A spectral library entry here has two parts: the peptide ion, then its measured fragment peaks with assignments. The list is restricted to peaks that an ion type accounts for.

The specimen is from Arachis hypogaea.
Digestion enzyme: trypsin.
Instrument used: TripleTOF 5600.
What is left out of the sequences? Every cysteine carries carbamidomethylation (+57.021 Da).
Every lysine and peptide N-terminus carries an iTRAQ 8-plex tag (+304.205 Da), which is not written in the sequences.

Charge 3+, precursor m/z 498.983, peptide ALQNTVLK
305.209; 315 intact tag | 376.244; 1000 b1 |
451.314; 669 y1 | 564.398; 473 y2 |
617.388; 452 b3 | 731.428; 187 b4
Conf.: high, 99%

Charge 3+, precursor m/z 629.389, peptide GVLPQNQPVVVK
305.212; 188 intact tag | 340.160; 115 int PQN |
362.239; 285 b1 | 433.301; 200 a2 |
451.312; 604 y1 | 461.301; 716 b2 |
546.396; 140 a3 | 550.381; 273 y2 |
574.389; 1000 b3 | 649.463; 195 y3 |
799.482; 127 b5 | 845.568; 550 y5 |
1041.590; 112 b7
Conf.: high, 99%

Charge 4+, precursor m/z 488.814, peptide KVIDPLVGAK
369.255; 1000 b1++ | 418.800; 274 b2++ |
451.309; 350 y1 | 522.356; 212 y2 |
579.375; 512 y3 | 637.906; 306 b6++ |
949.657; 289 b3 | 1064.687; 960 b4
Conf.: high, 99%

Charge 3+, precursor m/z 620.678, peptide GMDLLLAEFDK
305.213; 144 intact tag | 362.230; 158 b1 |
451.319; 283 y1 | 566.338; 249 y2 |
608.303; 1000 b3 | 713.422; 90 y3 |
721.376; 508 b4 | 806.478; 101 a5 |
834.481; 440 b5 | 913.494; 144 y5 |
947.552; 124 b6
Conf.: high, 99%